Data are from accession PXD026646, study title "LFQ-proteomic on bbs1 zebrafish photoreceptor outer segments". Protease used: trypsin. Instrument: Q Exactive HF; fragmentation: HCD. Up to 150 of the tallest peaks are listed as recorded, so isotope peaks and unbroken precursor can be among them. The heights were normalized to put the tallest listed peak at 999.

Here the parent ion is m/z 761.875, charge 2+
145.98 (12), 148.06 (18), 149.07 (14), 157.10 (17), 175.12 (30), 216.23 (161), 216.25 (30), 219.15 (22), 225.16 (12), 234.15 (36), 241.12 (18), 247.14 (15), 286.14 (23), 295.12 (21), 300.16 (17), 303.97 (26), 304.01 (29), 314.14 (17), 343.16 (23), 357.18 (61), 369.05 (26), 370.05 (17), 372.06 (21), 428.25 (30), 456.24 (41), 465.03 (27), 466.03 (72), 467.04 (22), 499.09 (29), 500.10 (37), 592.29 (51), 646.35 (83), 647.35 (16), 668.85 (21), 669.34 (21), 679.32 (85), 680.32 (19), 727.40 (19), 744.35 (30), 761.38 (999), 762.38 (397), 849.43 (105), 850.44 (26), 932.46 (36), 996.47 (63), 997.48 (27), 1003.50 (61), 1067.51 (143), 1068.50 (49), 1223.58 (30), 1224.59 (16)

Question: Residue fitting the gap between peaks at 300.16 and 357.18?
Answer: The distance between the peaks is 57.02, which fits the residue mass of glycine (G), 57.02.

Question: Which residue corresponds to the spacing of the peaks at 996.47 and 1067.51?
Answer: Gap 71.04: alanine (A), residue mass 71.04.

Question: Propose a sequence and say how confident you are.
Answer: {"ADIGVAM(ox)GISGSDVSK": 0.99}

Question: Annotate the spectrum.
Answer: 234.15 = y2; 286.14 = internal-DIG; 300.16 = b3; 357.18 = b4; 428.25 = a5; 456.24 = b5; 592.29 = y6; 668.85 = y14++; 679.32 = y7; 680.32 = y7 isotope; 849.43 = y9; 850.44 = y9 isotope; 996.47 = y10; 997.48 = y10 isotope; 1003.50 = y11-CH4SO; 1067.51 = y11; 1223.58 = y13; 1224.59 = y13 isotope

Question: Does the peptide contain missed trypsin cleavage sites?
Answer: No, none.